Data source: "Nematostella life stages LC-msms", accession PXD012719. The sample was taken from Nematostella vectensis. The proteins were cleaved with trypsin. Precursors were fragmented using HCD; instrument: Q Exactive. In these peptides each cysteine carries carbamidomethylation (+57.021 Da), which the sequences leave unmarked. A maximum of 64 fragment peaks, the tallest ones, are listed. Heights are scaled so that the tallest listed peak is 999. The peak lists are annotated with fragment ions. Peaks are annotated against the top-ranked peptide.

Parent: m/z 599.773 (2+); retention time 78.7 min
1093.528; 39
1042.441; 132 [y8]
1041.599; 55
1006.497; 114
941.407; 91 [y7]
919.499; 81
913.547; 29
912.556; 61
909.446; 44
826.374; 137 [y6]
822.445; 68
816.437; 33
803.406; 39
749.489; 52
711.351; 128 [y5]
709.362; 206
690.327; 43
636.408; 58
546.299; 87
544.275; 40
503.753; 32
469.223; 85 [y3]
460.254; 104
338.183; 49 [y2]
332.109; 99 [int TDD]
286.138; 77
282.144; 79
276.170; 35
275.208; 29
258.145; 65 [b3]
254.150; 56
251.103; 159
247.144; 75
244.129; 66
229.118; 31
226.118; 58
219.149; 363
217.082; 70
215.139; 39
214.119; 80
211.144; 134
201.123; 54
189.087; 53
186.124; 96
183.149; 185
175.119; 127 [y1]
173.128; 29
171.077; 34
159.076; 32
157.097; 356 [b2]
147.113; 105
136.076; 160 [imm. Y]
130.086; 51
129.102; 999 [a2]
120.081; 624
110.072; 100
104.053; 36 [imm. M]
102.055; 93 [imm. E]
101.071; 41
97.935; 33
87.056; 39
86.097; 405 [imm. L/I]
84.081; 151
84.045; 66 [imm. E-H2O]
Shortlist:
1. GVTDDIEMYR: 0.99
Elemental formula: C50H79N13O19S; Theoretical neutral mass: 1197.5336 Da; Cleavages seen: 7 of 9; Source protein: Protein DD3-3 (NEMVEDRAFT_v1g190366, A7SJ97); Protein positions: 672-681; Organism: Nematostella vectensis; Residues whose order the peaks leave open: G1-V2, I6-E7